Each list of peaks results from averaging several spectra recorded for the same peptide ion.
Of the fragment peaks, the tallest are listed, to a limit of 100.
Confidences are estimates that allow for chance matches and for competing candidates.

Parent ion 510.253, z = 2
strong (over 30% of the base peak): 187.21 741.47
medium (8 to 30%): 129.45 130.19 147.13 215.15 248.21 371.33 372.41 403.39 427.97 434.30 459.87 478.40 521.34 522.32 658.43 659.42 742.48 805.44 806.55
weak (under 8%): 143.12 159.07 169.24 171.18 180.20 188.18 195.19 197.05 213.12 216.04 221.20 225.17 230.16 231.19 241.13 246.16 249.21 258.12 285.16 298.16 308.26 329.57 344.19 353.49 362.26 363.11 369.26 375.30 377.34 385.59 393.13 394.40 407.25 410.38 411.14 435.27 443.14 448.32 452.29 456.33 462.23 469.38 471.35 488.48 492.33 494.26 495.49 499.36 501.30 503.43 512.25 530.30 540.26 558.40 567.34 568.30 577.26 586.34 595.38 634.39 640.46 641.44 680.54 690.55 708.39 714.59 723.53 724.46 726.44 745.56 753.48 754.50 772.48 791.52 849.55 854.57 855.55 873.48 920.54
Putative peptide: TLM[+15.9949]HSWTK, 99%
Molecular formula: C45H70N12O13S
Peaks accounted for: 187.21: a2 | 805.44: y6 | 658.43: y5 | 521.34: y4 | 147.13: y1 | 130.19: y1-NH3 | 403.39: y6++ | 215.15: b2 | 248.21: y2 | 459.87: y7++ | 806.55: y6 M+1 | 434.30: y3 | 659.42: y5 M+1 | 522.32: y4 M+1 | 362.26: b3 | 586.34: b5 | 230.16: y2-H2O | 435.27: y3 M+1 | 499.36: b4 | 159.07: imm(W) | 344.19: b3-H2O | 873.48: b7 | 568.30: b5-H2O | 772.48: b6

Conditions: The sample material stems from Zea mays. Ion dissociation was performed by HCD. Expect fragment mass errors of up to 0.5 m/z.